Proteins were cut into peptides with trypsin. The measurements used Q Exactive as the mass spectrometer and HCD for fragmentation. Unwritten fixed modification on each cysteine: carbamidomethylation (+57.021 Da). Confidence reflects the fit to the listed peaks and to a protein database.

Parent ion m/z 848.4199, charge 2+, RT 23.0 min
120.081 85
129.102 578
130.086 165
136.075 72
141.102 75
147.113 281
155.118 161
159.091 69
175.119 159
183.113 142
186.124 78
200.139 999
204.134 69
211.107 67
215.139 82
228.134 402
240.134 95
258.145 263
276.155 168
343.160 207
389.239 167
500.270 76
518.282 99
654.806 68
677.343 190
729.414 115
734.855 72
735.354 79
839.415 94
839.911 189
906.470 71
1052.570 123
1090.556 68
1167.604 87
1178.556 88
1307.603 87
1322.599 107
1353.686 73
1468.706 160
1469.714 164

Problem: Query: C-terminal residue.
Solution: Residue: lysine (K).

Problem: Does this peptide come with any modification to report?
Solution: No, there is none to report.

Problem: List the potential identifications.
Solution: NIDWDSRYKELEK, probability 0.99

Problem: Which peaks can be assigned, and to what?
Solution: 129.102 is y(1)-H2O; 130.086 is y(1)-NH3; 136.075 is immonium Y; 147.113 is y(1); 159.091 is immonium W; 200.139 is a(2); 211.107 is b(2)-NH3; 228.134 is b(2); 258.145 is y(2)-H2O; 276.155 is y(2); 343.160 is b(3); 389.239 is y(3); 500.270 is y(4)-H2O; 518.282 is y(4); 677.343 is y(10)++; 734.855 is y(11)++; 735.354 is y(11)++ isotope; 839.415 is p-H2O++; 839.911 is p-NH3++; 1052.570 is y(8); 1167.604 is y(9); 1178.556 is b(9); 1307.603 is b(10); 1353.686 is y(10); 1468.706 is y(11); 1469.714 is y(11) isotope

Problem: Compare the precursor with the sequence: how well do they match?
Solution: The computed m/z is 848.4205; the error is therefore -0.7 ppm.

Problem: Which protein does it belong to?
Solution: Putative outer membrane protein (VSAL_I0165, B6EPC2), residues 35 to 47.

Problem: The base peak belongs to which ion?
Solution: Ion: a(2). m/z: 200.139. Corresponds to the first 2 residues (NI), charge 1+, minus CO.

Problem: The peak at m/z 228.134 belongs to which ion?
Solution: m/z: 228.134 | Ion: b(2) | Description: the first 2 residues (NI), charge 1+